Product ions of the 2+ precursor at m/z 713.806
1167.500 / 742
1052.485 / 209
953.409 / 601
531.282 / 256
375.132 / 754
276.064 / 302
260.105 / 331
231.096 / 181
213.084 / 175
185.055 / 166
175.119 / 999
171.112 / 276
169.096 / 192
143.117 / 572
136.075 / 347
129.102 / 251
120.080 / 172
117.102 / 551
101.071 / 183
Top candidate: VC(cam)DVC(cam)FDQVER
Est. probability: 99%
Next best: none
Mods: carbamidomethylation on C2 and carbamidomethylation on C5
Matched intensity: 63%
Cleavages seen: 5 of 10
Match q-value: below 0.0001
Protein: HECT-type E3 ubiquitin transferase (PANT1444_LOCUS21541, A0A7S0NG53)
Protein positions: 232-242
Species: Phaeocystis antarctica
Residues whose order the peaks leave open: V1-C2, C5-D7, Q8-E10
Ion assignments:
1167.500 / 742 y9
1052.485 / 209 y8
953.409 / 601 y7
531.282 / 256 y4
375.132 / 754 b3
276.064 / 302 internal C(cam)D
260.105 / 331 b2
231.096 / 181 ?
213.084 / 175 ?
185.055 / 166 ?
175.119 / 999 y1
171.112 / 276 ?
169.096 / 192 ?
143.117 / 572 ?
136.075 / 347 ?
129.102 / 251 ?
120.080 / 172 immonium F
117.102 / 551 ?
101.071 / 183 immonium Q

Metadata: Organism: Phaeocystis antarctica. Digestion enzyme: trypsin. Instrument: Q Exactive.